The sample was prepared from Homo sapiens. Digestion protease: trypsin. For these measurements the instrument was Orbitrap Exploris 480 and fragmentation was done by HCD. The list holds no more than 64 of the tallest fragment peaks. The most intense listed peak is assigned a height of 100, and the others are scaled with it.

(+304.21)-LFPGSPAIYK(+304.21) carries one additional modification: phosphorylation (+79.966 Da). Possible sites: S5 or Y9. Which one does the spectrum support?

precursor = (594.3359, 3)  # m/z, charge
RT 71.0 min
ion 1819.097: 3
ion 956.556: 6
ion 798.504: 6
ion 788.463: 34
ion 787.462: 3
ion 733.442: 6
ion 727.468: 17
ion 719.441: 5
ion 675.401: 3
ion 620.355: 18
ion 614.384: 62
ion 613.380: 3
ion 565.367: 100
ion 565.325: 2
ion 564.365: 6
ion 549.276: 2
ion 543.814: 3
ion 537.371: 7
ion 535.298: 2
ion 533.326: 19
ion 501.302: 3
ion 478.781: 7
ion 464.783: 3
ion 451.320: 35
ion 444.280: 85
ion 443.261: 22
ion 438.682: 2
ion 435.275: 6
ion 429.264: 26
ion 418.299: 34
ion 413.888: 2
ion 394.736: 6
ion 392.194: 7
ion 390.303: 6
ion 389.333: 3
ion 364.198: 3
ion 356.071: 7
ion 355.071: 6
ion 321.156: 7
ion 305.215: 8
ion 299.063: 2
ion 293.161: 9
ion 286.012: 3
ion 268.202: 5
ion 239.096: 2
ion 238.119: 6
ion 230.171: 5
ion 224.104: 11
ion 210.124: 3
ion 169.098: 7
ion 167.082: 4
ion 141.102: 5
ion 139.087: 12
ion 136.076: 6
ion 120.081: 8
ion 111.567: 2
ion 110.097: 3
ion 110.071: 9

Putting the modification on S5 matches y(2) at 614.384, y(3) at 727.468 and y(4) at 798.504; putting it on Y9 does not. site: S5 | peptide: (+304.21)-LFPGS(+79.97)PAIYK(+304.21).

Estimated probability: 0.99
Annotated peaks: b(2) = 565.367; y(2) = 614.384; y(1) = 451.320; b(5)-H3PO4 = 788.463; b(1) = 418.299; y(3) = 727.468; intact tag = 305.215; imm F = 120.081; internal PA = 169.098; a(2) = 537.371; imm Y = 136.076; y(4) = 798.504; a(1) = 390.303; b(7)-H3PO4 = 956.556; b(4) = 719.441; internal PA-CO = 141.102